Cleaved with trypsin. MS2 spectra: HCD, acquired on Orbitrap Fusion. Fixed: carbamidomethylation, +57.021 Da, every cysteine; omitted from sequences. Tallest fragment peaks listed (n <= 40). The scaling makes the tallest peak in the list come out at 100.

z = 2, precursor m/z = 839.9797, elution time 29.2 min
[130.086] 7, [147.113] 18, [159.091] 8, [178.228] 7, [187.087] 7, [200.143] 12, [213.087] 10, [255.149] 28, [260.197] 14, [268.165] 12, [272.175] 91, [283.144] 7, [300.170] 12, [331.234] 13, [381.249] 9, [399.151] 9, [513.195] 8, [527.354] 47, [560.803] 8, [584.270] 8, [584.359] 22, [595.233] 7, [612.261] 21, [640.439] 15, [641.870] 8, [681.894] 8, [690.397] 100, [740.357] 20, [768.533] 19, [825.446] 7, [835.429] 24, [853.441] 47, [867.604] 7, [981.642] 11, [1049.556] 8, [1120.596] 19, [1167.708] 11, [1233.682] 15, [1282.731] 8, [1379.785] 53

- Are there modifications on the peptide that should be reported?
  The answer is no.

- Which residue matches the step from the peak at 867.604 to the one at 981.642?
  Gap of 114.038 observed, consistent with residue mass 114.043 for asparagine (N).

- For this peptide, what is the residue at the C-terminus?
  K, lysine.

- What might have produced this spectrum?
  WIPDGENVKIPVAIK
Reliability: 99%
Next best: none close

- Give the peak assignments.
  y1-17	130.086
y1	147.113
immonium W	159.091
internal-PD	213.087
y2	260.197
internal-PVA	268.165
a2	272.175
b2	300.170
y3	331.234
internal-IPVA	381.249
internal-PDGE	399.151
internal-PDGEN	513.195
y5	527.354
y11^2	584.359
internal-PDGENV	612.261
y6	640.439
y12^2	641.870
y13^2	690.397
y7	768.533
y8	867.604
y9	981.642
y11	1167.708
y12	1282.731
y13	1379.785

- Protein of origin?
  Receptor tyrosine-protein kinase erbB-2 (ERBB2, P04626), residues 739 to 753.

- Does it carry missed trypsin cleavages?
  Uncut after K9; total 1.

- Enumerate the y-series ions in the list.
  y1, y2, y3, y5, y6, y7, y8, y9, y11, y12 and y13.

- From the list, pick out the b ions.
  b2.